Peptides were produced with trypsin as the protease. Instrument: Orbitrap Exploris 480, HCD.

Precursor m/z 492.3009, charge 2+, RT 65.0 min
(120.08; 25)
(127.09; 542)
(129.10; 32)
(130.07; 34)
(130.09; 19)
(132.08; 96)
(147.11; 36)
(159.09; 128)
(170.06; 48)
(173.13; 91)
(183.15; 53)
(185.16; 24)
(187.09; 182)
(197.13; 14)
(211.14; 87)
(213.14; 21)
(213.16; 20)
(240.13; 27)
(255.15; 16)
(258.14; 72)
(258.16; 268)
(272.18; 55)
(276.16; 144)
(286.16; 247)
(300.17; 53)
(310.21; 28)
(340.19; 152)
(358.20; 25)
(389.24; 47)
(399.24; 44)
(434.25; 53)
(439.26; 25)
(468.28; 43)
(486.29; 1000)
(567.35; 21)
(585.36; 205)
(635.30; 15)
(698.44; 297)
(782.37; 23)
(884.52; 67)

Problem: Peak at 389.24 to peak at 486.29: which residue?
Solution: Between the peaks lies a gap of 97.05, matching proline (P), for which the residue mass is 97.05.

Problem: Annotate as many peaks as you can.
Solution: y1 +K = 147.11, y2 +E = 276.16, y3 +L = 389.24, y4 +P = 486.29, y5 +V = 585.36, y6 +L = 698.44, y7 +W = 884.52, b2 +VW = 286.16, b3 +L = 399.24, y1-H2O = 129.10, y1-NH3 = 130.09, y2-H2O = 258.14, y4-H2O = 468.28, y5-H2O = 567.35, y7-NH3^2+ = 434.25, a2 = 258.16, PL-CO internal = 183.15, LV-CO internal = 185.16, VP internal = 197.13, PL internal = 211.14, LV internal = 213.16, WL-CO internal = 272.18, WL internal = 300.17, LVP internal = 310.21, PLE internal = 340.19, VPLE internal = 439.26, Imm-W = 159.09

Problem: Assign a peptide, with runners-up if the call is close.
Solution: VWLVPLEK (0.99)

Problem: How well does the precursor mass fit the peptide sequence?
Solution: From the calculated m/z, 492.2999, an error of +2.1 ppm follows.

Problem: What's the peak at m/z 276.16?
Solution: The peak at m/z 276.16 comes from y2, that is, the last 2 residues (EK), charge 1+.

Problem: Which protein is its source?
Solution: Chemotaxis protein CheC (GQ588_11540, A0A857DIW5), residues 41 to 48.